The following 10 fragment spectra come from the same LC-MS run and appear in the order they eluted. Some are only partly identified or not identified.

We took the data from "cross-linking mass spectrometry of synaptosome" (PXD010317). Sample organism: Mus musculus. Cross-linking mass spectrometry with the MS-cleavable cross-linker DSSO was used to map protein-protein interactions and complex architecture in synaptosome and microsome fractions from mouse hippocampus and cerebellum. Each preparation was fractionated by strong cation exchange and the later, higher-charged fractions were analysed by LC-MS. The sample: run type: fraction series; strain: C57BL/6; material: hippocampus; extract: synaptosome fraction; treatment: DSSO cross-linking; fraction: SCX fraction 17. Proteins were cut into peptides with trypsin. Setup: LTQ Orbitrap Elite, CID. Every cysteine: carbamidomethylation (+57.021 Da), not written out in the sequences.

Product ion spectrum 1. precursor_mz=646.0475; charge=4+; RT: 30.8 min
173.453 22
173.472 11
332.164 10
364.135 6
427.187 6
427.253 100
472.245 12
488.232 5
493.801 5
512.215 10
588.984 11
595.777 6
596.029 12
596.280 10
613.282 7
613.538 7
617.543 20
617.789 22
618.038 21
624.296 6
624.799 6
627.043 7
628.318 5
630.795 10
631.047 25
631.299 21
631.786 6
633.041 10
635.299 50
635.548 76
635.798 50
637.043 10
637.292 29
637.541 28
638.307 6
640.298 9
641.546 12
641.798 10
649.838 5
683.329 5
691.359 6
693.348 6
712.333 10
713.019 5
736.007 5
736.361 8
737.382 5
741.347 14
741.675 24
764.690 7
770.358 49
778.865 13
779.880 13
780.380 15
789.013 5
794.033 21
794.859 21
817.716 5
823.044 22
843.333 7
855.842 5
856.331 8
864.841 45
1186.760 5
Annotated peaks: no assignments
Shortlist: no peptide assigned
Precursor neutral mass: 2580.161 Da

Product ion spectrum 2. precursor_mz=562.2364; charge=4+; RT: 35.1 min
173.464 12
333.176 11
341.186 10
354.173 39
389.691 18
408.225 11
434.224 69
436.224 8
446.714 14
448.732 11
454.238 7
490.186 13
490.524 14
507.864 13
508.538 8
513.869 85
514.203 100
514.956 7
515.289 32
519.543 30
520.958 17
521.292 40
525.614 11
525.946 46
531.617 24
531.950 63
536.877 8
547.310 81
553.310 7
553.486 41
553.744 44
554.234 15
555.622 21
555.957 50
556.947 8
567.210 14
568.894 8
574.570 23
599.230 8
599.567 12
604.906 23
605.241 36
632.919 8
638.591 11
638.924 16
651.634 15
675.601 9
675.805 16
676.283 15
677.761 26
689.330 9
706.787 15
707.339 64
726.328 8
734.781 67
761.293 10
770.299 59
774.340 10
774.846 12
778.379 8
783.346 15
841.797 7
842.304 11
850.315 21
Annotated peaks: y3 +EGK = 333.176, y4 +T = 434.224, y5 +L = 547.310, y6 +C = 707.339, y6 2+ = 354.173, y7 +A = 778.379, y7 2+ = 389.691, y8 2+ +N = 446.714, b13 2+ = 677.761, b14 2+ +N = 734.781, b14 3+ = 490.186, b15 2+ +A = 770.299, b15 3+ = 513.869, b16 2+ +C = 850.315, b16 3+ = 567.210, b17 3+ +L = 604.906, b18 3+ +T = 638.591, y6-H2O = 689.330, b15-H2O 2+ = 761.293, b16-NH3 2+ = 841.797, b14 3+ M+1 = 490.524, b15 3+ M+1 = 514.203, b17 3+ M+1 = 605.241, b18 3+ M+1 = 638.924, b16-NH3 2+ M+1 = 842.304
Shortlist: {"GHETSGN[Deamidated]TDHSTENACLTEGK": "fair"}
Precursor neutral mass: 2244.916 Da

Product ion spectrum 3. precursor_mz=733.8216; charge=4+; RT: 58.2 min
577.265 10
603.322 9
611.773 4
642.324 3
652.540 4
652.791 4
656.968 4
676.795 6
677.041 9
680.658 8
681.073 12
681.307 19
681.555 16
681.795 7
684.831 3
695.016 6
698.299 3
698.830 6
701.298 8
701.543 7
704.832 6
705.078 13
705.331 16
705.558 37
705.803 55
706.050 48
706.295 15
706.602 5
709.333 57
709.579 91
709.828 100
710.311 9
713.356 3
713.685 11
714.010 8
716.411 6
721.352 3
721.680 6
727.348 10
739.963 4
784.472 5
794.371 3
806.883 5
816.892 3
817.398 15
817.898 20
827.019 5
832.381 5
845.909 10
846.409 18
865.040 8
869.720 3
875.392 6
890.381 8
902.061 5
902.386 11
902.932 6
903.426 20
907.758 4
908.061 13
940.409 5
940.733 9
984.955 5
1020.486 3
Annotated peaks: y6 = 603.322, y7 +L = 716.411, y15 2+ = 806.883, y16 2+ +S[Phospho] = 890.381, y23 3+ = 827.019, y24 3+ +N = 865.040, y25 3+ +E = 908.061, y26 3+ +P = 940.409, b11 2+ = 577.265, b19 3+ = 706.602, b10-H2O = 1020.486, b12-H3PO4 2+ = 611.773, p-H3PO4 4+ = 709.333, p-H3PO4 4+ M+1 = 709.579, p-H3PO4 4+ M+2 = 709.828
Shortlist: {"LPENGGNRAEDS[Phospho]SEGHEEEVLGGRGEK": "tentative"}
Precursor neutral mass: 2931.257 Da

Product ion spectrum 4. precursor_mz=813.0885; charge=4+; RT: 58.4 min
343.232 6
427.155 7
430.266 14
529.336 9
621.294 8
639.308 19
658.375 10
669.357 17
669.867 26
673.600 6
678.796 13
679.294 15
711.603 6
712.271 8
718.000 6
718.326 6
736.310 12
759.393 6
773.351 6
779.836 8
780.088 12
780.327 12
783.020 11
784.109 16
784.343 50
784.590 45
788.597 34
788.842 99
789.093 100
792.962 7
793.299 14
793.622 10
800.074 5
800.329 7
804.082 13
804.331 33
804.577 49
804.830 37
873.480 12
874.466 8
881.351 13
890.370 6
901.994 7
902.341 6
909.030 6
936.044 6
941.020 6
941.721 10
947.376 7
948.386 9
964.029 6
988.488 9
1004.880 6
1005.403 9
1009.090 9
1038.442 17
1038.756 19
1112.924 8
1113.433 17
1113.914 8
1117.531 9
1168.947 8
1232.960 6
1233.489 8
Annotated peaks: y3 +PVK = 343.232, y4 +S = 430.266, y5 +V = 529.336, y6 +E = 658.375, y9 +DNT = 988.488, y10 +E = 1117.531, y16 2+ = 947.376, y17 2+ +D = 1004.880, y19 2+ +SE = 1112.924, y24 3+ = 941.721, y26 3+ +SD = 1009.090, b4 = 427.155, b6 +VL = 639.308, b12 2+ = 678.796, b13 2+ +D = 736.310, b14 2+ +Q = 800.329, b18 3+ = 711.603, b20 3+ +ED = 792.962, y15-NH3 2+ = 881.351, y20-NH3 2+ = 1168.947, y21-H2O 2+ = 1232.960, p-H3PO4 4+ = 788.597, b12 2+ M+1 = 679.294, p-H3PO4 4+ M+1 = 788.842, p-H3PO4 4+ M+2 = 789.093, b20 3+ M+1 = 793.299, y19 2+ M+1 = 1113.433
Shortlist: {"HSSDVLKEESEDDQNHS[Phospho]DEDNTEVSPVK": "good"}
Mods: phosphorylation on S17
Precursor neutral mass: 3248.325 Da
Residues the ladder does not order: H1-S2, S3-D4, V5-L6, K7-E9, S10-E11, N15-D18, N21-T22, P26-K28

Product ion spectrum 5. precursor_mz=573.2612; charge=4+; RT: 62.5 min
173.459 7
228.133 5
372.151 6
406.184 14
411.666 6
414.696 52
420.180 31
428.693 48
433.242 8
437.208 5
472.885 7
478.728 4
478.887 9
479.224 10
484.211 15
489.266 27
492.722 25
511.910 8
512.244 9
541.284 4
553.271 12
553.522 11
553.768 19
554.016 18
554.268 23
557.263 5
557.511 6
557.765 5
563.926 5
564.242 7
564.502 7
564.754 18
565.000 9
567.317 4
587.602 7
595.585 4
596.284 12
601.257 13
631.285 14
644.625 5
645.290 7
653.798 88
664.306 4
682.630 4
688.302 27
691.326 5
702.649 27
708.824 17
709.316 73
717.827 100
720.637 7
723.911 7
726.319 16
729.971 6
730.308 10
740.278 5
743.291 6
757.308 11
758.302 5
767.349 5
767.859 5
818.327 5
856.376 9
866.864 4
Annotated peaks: y5 = 489.266, y7 +SD = 691.326, y11 2+ = 596.284, y12 2+ +N[Deamidated] = 653.798, y13 2+ +Q = 717.827, y13 3+ = 478.887, y14 3+ +V = 511.910, y17 3+ +HM[Oxidation]N = 644.625, y18 3+ +M = 688.302, y19 3+ +N = 726.319, b2 +LN = 228.133, b6 = 757.308, b7 +V = 856.376, b7 2+ = 428.693, b8 2+ +Q = 492.722, b15 3+ = 601.257, y12-NH3 2+ = 645.290, y13-H2O 2+ = 708.824, y13-NH3 2+ = 709.316, b6-NH3 = 740.278, b7-NH3 2+ = 420.180, b8-NH3 2+ = 484.211, p-CH4SO 4+ = 557.263, y13 3+ M+1 = 479.224, y14 3+ M+1 = 512.244, p-CH4SO 4+ M+1 = 557.511, p-CH4SO 4+ M+2 = 557.765
Shortlist: {"LNMHM[Oxidation]NVQN[Deamidated]GKWESDPSGTK": "tentative", "LNM[Oxidation]HMNVQN[Deamidated]GKWESDPSGTK": "tentative"}
Precursor neutral mass: 2289.016 Da

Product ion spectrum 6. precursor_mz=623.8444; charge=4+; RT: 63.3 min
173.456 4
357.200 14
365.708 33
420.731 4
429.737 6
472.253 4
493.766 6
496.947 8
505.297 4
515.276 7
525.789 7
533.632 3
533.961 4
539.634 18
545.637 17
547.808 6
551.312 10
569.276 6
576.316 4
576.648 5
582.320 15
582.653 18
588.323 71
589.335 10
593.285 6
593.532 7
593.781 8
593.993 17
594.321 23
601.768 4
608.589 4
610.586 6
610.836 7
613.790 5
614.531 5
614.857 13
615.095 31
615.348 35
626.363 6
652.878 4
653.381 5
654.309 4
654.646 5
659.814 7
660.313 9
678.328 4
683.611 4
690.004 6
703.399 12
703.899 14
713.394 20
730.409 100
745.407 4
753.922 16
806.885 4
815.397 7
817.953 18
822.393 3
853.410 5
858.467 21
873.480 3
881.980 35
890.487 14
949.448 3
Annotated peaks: y5 = 505.297, y7 +PQ = 730.409, y7 2+ = 365.708, y8 +Q = 858.467, y8 2+ = 429.737, y9 2+ +Q = 493.766, y16 2+ = 890.487, y16 3+ = 593.993, b6 = 626.363, b7 +S = 713.394, b7 2+ = 357.200, b10 2+ +PQR = 547.808, b12 2+ +PL = 652.878, b13 2+ +T = 703.399, b14 2+ +T = 753.922, b15 2+ +Q = 817.953, b15 3+ = 545.637, b16 2+ +Q = 881.980, b16 3+ = 588.323, y6-H2O = 615.348, y8-H2O 2+ = 420.731, b14-NH3 2+ = 745.407, PALSPQ internal = 594.321, b12 2+ M+1 = 653.381, b13 2+ M+1 = 703.899
Shortlist: {"SRTPALSPQRPLTTQQPQSGTLK": "good"}
Mods: none
Precursor neutral mass: 2491.348 Da
Residues the ladder does not order: S1-L6, P8-R10, P11-L12, P17-Q18, S19-K23

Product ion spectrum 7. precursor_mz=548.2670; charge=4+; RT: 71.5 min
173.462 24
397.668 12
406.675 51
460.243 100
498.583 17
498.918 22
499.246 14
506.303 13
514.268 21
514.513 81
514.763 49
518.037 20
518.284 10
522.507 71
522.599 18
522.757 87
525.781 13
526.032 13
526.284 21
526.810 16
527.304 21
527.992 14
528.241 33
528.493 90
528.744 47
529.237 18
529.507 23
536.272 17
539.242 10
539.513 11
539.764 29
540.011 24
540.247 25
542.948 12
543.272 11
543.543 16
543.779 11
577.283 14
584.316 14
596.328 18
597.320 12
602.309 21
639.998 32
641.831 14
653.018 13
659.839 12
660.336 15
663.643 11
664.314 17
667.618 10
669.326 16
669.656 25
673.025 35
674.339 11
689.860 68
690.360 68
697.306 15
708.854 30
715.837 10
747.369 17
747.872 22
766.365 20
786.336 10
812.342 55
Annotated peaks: y4 = 506.303, y8 2+ = 526.810, y9 2+ +D = 584.316, y11 2+ +PN = 689.860, y11 3+ = 460.243, y12 2+ +D = 747.369, y12 3+ = 498.583, b6 = 697.306, b7 +D = 812.342, b7 2+ = 406.675, b13 2+ = 786.336, y8-NH3 2+ = 518.284, b7-H2O 2+ = 397.668, y12 3+ M+1 = 498.918, y11 2+ M+1 = 690.360, y12 2+ M+1 = 747.872
Shortlist: {"SIHETEDPNDNRYLLVM[Oxidation]K": "tentative"}
Precursor neutral mass: 2189.039 Da

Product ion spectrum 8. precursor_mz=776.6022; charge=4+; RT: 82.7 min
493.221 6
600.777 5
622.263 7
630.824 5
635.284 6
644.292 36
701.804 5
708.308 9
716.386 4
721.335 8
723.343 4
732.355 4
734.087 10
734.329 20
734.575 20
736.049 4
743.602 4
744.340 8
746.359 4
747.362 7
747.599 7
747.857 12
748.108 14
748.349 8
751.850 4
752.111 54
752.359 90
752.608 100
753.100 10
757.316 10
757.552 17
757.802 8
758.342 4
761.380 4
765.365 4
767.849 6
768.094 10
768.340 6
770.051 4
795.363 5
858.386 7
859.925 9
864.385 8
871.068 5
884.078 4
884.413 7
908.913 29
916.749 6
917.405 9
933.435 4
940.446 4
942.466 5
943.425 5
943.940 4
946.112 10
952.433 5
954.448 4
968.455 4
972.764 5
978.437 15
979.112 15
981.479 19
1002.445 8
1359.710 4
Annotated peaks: y3 +WCK = 493.221, y4 +E = 622.263, y5 +V = 721.335, y6 +H = 858.386, y8 +GS = 1002.445, y10 2+ +PT = 600.777, y11 2+ +S = 644.292, y12 2+ +D = 701.804, y13 2+ +L = 758.342, y18 3+ = 708.308, y24 3+ = 916.749, y27 3+ +GGA = 978.437, b11 = 981.479, b15 2+ = 744.340, b18 2+ +TLD = 908.913, b19 2+ +S = 952.433, b19 3+ = 635.284, b26 3+ = 871.068, y15-H2O 2+ = 864.385, b14-H3PO4 2+ = 630.824, b18-H3PO4 2+ = 859.925, b19-H2O 2+ = 943.425, p-H3PO4 4+ = 752.111, p-H3PO4 4+ M+1 = 752.359, p-H3PO4 4+ M+2 = 752.608
Shortlist: {"VAGGASASSRHPS[Phospho]IETLDSPTGSHVEWCK": "tentative", "VAGGAS[Phospho]ASSRHPSIETLDSPTGSHVEWCK": "speculative", "VAGGASASSRHPSIET[Phospho]LDSPTGSHVEWCK": "speculative", "VAGGASAS[Phospho]SRHPSIETLDSPTGSHVEWCK": "speculative"}
Precursor neutral mass: 3102.380 Da

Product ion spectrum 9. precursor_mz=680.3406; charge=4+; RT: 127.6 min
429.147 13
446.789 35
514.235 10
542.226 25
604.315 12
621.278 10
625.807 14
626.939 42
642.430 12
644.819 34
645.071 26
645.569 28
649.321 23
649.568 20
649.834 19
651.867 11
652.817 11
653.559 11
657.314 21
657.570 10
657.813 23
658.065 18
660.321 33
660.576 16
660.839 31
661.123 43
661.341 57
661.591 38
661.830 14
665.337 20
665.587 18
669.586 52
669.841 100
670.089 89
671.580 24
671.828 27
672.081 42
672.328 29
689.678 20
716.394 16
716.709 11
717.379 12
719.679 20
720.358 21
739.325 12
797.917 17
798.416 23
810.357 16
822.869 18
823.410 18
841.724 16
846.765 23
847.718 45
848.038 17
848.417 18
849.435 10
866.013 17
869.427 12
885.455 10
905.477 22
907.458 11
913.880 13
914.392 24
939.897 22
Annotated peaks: y6 = 642.430, y8 2+ +IH = 446.789, y12 2+ = 651.867, y13 2+ +E = 716.394, y14 2+ +Y = 797.917, y16 2+ +NT = 905.477, y23 3+ = 846.765, b6 = 739.325, b7 +A = 810.357, b16 2+ = 913.880, y14 2+ M+1 = 798.416
Shortlist: {"[Carbamyl]-HAMNLEAVNTYEGTHDIHALILGR": "speculative"}
Precursor neutral mass: 2717.333 Da

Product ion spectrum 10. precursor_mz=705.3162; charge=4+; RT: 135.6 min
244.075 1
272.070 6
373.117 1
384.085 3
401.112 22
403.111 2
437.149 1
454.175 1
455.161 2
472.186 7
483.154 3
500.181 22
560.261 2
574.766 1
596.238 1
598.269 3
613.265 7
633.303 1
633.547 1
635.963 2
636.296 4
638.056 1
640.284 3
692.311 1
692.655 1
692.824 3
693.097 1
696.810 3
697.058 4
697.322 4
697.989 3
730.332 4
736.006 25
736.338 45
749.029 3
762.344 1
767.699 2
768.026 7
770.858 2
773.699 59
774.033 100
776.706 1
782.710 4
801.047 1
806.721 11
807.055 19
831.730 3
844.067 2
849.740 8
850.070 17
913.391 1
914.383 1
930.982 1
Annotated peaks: y9 2+ = 574.766, y10 2+ +M = 640.284, y14 3+ = 598.269, y15 3+ +L = 635.963, y16 3+ +W = 697.989, y17 3+ +N = 736.006, y18 3+ +I = 773.699, y19 3+ +V = 806.721, y20 3+ +E = 849.740, b2 +CQ[Ammonia-loss] = 272.070, b3 +E = 401.112, b4 +V = 500.181, b5 +I = 613.265, b7 +NW = 913.391, b3-NH3 = 384.085, b4-NH3 = 483.154, b5-NH3 = 596.238, b11-H2O 2+ = 697.322, a2 = 244.075, a3 = 373.117, a4 = 472.186, y15 3+ M+1 = 636.296, y17 3+ M+1 = 736.338, y18 3+ M+1 = 774.033, y19 3+ M+1 = 807.055, y20 3+ M+1 = 850.070
Shortlist: {"CQ[Ammonia-loss]EVINWLDRNQMAEKDEYEHK": "tentative"}
Precursor neutral mass: 2817.236 Da